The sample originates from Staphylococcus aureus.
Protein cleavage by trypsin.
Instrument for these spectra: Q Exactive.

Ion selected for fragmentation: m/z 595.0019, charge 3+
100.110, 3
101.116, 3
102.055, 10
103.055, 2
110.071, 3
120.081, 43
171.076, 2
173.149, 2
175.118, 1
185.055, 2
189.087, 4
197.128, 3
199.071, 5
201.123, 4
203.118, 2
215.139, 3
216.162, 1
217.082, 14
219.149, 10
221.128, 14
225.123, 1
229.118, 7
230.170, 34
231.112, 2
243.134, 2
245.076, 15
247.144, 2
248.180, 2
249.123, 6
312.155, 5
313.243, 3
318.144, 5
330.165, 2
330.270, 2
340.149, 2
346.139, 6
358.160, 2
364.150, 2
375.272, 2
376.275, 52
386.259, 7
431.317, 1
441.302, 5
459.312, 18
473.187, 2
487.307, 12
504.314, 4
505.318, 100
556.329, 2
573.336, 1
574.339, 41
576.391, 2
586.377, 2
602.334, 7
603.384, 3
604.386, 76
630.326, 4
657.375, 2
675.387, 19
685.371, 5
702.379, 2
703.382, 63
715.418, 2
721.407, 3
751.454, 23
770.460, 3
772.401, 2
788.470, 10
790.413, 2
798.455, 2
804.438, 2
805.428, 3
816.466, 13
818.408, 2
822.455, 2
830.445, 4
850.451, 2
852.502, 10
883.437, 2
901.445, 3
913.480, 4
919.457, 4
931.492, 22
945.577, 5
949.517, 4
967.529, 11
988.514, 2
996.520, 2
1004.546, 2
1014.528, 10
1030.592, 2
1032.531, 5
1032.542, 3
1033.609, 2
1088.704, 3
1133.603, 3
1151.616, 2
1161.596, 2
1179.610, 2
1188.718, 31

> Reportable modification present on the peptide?
Yes, a TMT 6/10/11-plex tag on K2 and a TMT 6/10/11-plex tag on K11.

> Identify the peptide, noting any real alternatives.
  TK(tmt)DEIDTFVEK(tmt) (confident, 99%)

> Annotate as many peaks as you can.
102.06 is E immonium, 120.08 is F immonium, 189.09 is DT-CO internal, 199.07 is DT-H2O internal, 201.12 is ID-CO internal, 215.14 is EI-CO internal, 217.08 is DT internal, 219.15 is FV-CO internal, 221.13 is TF-CO internal, 225.12 is EI-H2O internal, 229.12 is ID internal, 230.17 is intact tag, 231.11 is TF-H2O internal, 243.13 is EI internal, 245.08 is DE internal, 247.14 is FV internal, 249.12 is TF internal, 312.16 is IDT-H2O internal, 330.17 is IDT internal, 340.15 is DEI-H2O internal, 346.14 is DTF-H2O internal, 358.16 is DEI internal, 364.15 is DTF internal, 376.28 is y1+, 431.32 is a2+, 441.30 is b2-H2O+, 459.31 is b2+, 473.19 is DEID internal, 487.31 is y2-H2O+, 505.32 is y2+, 556.33 is b3-H2O+, 574.34 is b3+, 586.38 is y3-H2O+, 602.33 is K(tmt)DE internal, 604.39 is y3+, 675.39 is a4+, 685.37 is b4-H2O+, 703.38 is b4+, 715.42 is K(tmt)DEI internal, 751.45 is y4+, 788.47 is a5+, 798.46 is b5-H2O+, 816.47 is b5+, 852.50 is y5+, 913.48 is b6-H2O+, 931.49 is b6+, 949.52 is y6-H2O+, 967.53 is y6+, 1004.55 is a7+, 1014.53 is b7-H2O+, 1032.54 is b7+, 1151.62 is a8+, 1161.60 is b8-H2O+, 1179.61 is b8+

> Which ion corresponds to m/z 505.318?
The peak at m/z 505.318 is the ion y2+, which here means the last 2 residues (EK), charge 1+.

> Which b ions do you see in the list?
b2, b3, b4, b5, b6, b7 and b8.

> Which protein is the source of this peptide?
Probable glycine dehydrogenase (decarboxylating) subunit 1 (gcvPA, P64217), residues 432 to 442.

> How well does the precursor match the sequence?
We calculate m/z 595.0012, so the error is +1.2 ppm.